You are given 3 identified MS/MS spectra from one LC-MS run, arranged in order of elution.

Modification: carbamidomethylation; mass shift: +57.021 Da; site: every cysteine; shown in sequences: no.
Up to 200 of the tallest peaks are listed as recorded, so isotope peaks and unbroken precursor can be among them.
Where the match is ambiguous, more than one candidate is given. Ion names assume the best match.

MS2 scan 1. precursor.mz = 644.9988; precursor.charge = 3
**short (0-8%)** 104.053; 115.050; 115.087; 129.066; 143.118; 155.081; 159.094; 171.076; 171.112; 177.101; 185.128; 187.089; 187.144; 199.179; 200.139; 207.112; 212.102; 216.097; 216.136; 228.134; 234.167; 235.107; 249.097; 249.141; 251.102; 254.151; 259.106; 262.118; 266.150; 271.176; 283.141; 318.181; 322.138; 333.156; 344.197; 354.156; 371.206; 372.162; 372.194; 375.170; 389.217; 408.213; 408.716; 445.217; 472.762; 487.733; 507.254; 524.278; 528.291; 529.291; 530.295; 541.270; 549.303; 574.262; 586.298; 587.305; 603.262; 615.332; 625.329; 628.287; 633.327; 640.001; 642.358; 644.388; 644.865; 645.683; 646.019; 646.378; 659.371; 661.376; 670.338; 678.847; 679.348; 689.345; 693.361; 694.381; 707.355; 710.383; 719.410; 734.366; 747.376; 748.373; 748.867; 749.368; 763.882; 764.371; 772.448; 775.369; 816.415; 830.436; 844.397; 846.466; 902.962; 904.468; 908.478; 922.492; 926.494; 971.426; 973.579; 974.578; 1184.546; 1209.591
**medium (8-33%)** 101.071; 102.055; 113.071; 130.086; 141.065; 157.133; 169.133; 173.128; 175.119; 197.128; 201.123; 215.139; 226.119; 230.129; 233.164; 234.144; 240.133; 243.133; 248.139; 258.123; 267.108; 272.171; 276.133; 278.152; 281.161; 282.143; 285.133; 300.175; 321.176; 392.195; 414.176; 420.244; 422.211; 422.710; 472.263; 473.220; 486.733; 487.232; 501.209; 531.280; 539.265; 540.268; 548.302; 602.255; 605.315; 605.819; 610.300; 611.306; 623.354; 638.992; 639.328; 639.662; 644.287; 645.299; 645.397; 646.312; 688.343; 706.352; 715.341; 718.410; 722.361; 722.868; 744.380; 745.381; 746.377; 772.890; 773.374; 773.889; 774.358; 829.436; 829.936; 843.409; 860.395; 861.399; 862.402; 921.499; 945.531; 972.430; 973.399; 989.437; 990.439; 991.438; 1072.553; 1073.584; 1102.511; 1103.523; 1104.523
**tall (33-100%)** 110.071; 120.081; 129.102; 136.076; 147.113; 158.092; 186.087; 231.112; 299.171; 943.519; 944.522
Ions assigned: a1 (101.071); Imm-E (102.055); Imm-H (110.071); Imm-F (120.081); y1-H2O (129.102); y1-NH3 (130.086); int GL-CO (143.118); y1 (147.113); int QG-CO (158.092); int QG-CO isotope (159.094); int GL (171.112); int QG (186.087); int QG isotope (187.089); int LT-CO (187.144); int LT-H2O (197.128); int QV-CO (200.139); int SF-CO (207.112); int LT (215.139); y2-H2O (216.136); int PQ (226.119); int QV (228.134); y2 (234.144); int SF (235.107); a2 (248.139); int HE-H2O (249.097); a2 isotope (249.141); b2-H2O (258.123); b2-NH3 (259.106); int HE (267.108); b2 (276.133); int PQG (283.141); int FH (285.133); int QGL (299.171); int QGL isotope (300.175); y3 (321.176); b3-H2O (371.206); b3-NH3 (372.194); b3 (389.217); int FHE (414.176); y4 (420.244); b7-H2O++ (422.211); b7-H2O++ isotope (422.710); y9++ (472.263); y9++ isotope (472.762); b8-H2O++ (486.733); b8-H2O++ isotope (487.232); b8-H2O++ 2nd isotope (487.733); int SFHE (501.209); int PQGLQ (524.278); y5-NH3 (531.280); y5 (548.302); y5 isotope (549.303); y11++ (605.315); y11++ isotope (605.819); b11-NH3++ (628.287); prec-H2O+++ (638.992); prec-H2O+++ isotope (639.328); prec-H2O+++ 2nd isotope (639.662); prec-H2O+++ 3rd isotope (640.001); y12-NH3++ (670.338); y12++ (678.847); y12++ isotope (679.348); b6-H2O (706.352); b6-H2O isotope (707.355); y7 (718.410); y7 isotope (719.410); y13++ (722.361); y13++ isotope (722.868); b13-H2O++ (748.373); y14-H2O++ (763.882); y14-NH3++ (764.371); y14++ (772.890); y15++ (829.436); y15++ isotope (829.936); y15++ 2nd isotope (830.436); b7-H2O (843.409); b7-NH3 (844.397); y8 (846.466); y16++ (902.962); y9-NH3 (926.494); y9 (943.519); y9 isotope (944.522); y9 2nd isotope (945.531); y10 (1072.553)
Sequences that fit:
1. QFLTSFHEPQGLQVSSK | 99%
Order not shown by the fragments: G11-L12

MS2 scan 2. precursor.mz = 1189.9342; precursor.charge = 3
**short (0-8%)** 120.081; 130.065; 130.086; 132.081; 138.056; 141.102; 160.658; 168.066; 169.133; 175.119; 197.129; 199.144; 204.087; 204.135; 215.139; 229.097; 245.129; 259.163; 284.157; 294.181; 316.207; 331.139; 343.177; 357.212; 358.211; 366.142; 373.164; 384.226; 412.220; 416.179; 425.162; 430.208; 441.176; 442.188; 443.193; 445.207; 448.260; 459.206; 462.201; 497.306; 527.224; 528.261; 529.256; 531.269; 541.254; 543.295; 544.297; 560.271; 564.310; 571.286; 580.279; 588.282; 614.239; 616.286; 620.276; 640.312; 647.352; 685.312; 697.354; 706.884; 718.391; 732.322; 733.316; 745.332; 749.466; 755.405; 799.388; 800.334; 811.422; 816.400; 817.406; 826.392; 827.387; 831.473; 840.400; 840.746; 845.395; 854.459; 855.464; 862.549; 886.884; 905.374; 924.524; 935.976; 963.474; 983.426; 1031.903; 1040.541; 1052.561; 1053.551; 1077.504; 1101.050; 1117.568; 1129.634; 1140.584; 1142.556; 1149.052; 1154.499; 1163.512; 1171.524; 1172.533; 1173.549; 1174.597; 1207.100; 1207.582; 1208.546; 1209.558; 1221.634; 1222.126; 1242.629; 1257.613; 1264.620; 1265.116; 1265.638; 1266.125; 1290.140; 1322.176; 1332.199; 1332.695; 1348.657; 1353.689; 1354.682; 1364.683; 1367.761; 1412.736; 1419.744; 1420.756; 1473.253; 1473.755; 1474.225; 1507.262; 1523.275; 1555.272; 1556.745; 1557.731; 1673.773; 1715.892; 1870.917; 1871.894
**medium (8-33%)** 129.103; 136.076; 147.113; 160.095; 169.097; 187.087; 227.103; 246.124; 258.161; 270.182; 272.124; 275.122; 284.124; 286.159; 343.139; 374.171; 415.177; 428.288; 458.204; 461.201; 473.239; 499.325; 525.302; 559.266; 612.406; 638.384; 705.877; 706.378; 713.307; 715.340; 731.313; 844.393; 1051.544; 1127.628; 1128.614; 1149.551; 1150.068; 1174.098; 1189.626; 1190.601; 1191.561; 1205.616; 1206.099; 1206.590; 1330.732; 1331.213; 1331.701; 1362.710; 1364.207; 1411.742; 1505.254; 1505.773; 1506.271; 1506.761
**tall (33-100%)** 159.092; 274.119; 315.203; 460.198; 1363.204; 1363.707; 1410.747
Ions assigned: y1-H2O (129.103); y1-NH3 (130.086); int PA-CO (141.102); y1 (147.113); Imm-W (159.092); Imm-W isotope (160.095); int PA (169.097); int PV-CO (169.133); int PV (197.129); int LT (215.139); a2 (246.124); int VGD (272.124); b2 (274.119); b2 isotope (275.122); y3 (315.203); y3 isotope (316.207); int WVG (343.177); int WW (373.164); int PVSGA (412.220); y4 (428.288); b3-H2O (442.188); int WVGD (458.204); int WVGD isotope (459.206); b3 (460.198); b3 isotope (461.201); b3 2nd isotope (462.201); y5 (499.325); int PVSGAL (525.302); int WWVG (529.256); a4 (531.269); b4-H2O (541.254); b4 (559.266); b4 isotope (560.271); y6 (612.406); b5 (616.286); b6-H2O (713.307); b6 (731.313); b6 isotope (732.322); y7 (749.466); a7 (816.400); a7 isotope (817.406); b7-H2O (826.392); b7 (844.393); b7 isotope (845.395); y8 (862.549); y16++ (935.976); y23++ (1264.620); y23++ isotope (1265.116); y25-H2O++ (1353.689); y25++ (1362.710); y25++ isotope (1363.204); y25++ 2nd isotope (1363.707); y25++ 3rd isotope (1364.207); y12 (1367.761); y26-NH3++ (1410.747); y28++ (1505.254); y16 (1870.917)
Sequences that fit:
1. SWWVGDIPVSGALLTDWSDDTM(+15.99)KELHLAIPAK | 90%
Order not shown by the fragments: S1-W2, P8-V9, S10-D16, W17-D20, T21-E24, P30-A31

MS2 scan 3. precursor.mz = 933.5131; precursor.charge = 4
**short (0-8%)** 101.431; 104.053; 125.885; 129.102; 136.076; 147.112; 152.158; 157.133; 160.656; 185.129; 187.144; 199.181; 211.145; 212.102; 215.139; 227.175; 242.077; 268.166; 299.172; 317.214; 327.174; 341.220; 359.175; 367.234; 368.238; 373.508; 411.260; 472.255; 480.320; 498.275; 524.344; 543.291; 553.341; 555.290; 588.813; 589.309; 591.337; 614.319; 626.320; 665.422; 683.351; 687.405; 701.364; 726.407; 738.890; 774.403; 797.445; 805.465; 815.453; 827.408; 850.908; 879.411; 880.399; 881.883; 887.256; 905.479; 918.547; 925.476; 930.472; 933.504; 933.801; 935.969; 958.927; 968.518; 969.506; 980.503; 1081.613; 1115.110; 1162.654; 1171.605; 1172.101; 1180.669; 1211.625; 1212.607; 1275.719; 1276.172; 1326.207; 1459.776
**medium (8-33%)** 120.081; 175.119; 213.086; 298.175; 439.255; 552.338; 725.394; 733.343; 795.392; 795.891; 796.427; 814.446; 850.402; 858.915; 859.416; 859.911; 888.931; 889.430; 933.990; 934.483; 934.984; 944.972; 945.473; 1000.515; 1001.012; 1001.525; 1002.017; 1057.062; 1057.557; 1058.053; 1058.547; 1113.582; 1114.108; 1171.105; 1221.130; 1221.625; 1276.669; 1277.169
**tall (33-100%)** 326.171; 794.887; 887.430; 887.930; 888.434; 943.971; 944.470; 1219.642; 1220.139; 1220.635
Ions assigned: Imm-M (104.053); a2 (157.133); y1 (175.119); b2 (185.129); int LT-CO (187.144); int IL-CO (199.181); int LP (211.145); int PD (213.086); int LT (215.139); int IL (227.175); int LPG (268.166); int SLP (298.175); int IGQ (299.172); int LPD (326.171); int LPD isotope (327.174); int AMGV (359.175); int PGLV (367.234); int PGLV isotope (368.238); int LPDI (439.255); b5 (472.255); int PGLVL (480.320); b6 (543.291); int PDILL (552.338); int PDILL isotope (553.341); y10++ (588.813); b7 (614.319); int PDILLI (665.422); b8-H2O (683.351); b8 (701.364); y14++ (794.887); y14++ isotope (795.392); y14++ 2nd isotope (795.891); b9-H2O (796.427); b9 (814.446); b9 isotope (815.453); y15-NH3++ (850.402); y15-NH3++ isotope (850.908); y15++ (858.915); y15++ isotope (859.416); y15++ 2nd isotope (859.911); y16++ (887.430); y16++ isotope (887.930); y16++ 2nd isotope (888.434); y16++ 3rd isotope (888.931); y8 (905.479); prec++++ (933.504); y17++ (943.971); y17++ isotope (944.470); y17++ 2nd isotope (944.972); y17++ 3rd isotope (945.473); b11 (968.518); y18++ (1000.515); y18++ isotope (1001.012); y19++ (1057.062); y19++ isotope (1057.557); y19++ 2nd isotope (1058.053); y19++ 3rd isotope (1058.547); b12 (1081.613); y20++ (1113.582); b13-H2O (1162.654); y21++ (1171.105); y21++ isotope (1171.605); y21++ 2nd isotope (1172.101); b13 (1180.669); y22++ (1219.642); y22++ isotope (1220.139); y22++ 2nd isotope (1220.635); y22++ 3rd isotope (1221.130); b14-H2O (1275.719); y23++ (1276.172); y23++ isotope (1276.669); y23++ 2nd isotope (1277.169)
Sequences that fit:
1. LAMGVAASLPGLVLPDILLIGQPAEDRDCSGLVLTR | 99%
Order not shown by the fragments: L1-A2, M3-V5, P10-G11, P23-D26, R27-D28, C29-T35

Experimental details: The sample analysed here came from Homo sapiens. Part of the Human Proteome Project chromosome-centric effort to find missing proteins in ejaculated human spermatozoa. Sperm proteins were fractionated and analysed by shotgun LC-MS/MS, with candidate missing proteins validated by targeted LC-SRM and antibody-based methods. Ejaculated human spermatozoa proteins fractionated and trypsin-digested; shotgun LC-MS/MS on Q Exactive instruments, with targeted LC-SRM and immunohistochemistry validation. Experimental condition: material: ejaculated spermatozoa. Digestion was done with trypsin. Dissociation method: HCD.